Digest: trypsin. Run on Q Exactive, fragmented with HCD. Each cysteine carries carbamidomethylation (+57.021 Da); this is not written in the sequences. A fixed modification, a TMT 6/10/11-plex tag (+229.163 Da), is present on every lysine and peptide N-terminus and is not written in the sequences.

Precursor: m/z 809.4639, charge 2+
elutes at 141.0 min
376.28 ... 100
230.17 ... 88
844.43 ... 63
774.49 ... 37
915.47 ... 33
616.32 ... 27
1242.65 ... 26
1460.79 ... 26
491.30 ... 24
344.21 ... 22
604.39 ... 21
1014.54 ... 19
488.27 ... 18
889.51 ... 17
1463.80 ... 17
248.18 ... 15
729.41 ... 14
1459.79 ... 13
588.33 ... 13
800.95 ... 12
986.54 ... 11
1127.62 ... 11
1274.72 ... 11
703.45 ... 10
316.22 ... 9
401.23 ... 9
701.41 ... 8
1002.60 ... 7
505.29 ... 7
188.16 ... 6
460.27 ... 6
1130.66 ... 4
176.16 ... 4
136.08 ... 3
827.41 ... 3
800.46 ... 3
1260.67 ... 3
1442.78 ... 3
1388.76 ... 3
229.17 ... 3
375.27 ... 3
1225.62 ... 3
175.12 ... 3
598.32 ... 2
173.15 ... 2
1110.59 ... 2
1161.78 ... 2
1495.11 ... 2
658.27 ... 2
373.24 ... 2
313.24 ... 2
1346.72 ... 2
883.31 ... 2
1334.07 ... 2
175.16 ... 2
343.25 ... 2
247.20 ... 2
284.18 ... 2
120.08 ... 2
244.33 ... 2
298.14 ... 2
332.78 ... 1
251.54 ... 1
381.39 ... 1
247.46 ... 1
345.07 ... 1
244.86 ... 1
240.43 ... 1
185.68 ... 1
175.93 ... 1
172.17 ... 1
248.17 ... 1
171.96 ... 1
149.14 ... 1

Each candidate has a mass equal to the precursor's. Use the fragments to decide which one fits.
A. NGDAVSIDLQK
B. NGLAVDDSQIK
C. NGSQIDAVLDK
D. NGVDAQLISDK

NGSQIDAVLDK, listed as C. The matched b and y ions number 5 for A, 5 for B, 19 for C and 7 for D.

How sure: almost certain, 99%
Fragment annotation: 230.17 (whole tag) | 316.22 (a1) | 344.21 (b1) | 373.24 (a2) | 376.28 (y1) | 401.23 (b2) | 460.27 (a3) | 488.27 (b3) | 491.30 (y2) | 588.33 (a4) | 598.32 (b4-H2O) | 604.39 (y3) | 616.32 (b4) | 701.41 (a5) | 703.45 (y4) | 729.41 (b5) | 774.49 (y5) | 800.46 (prec-H2O 2+) | 800.95 (prec-NH3 2+) | 827.41 (b6-NH3) | 844.43 (b6) | 889.51 (y6) | 915.47 (b7) | 986.54 (a8) | 1002.60 (y7) | 1014.54 (b8) | 1110.59 (b9-NH3) | 1127.62 (b9) | 1130.66 (y8) | 1225.62 (b10-NH3) | 1242.65 (b10) | 1274.72 (y10)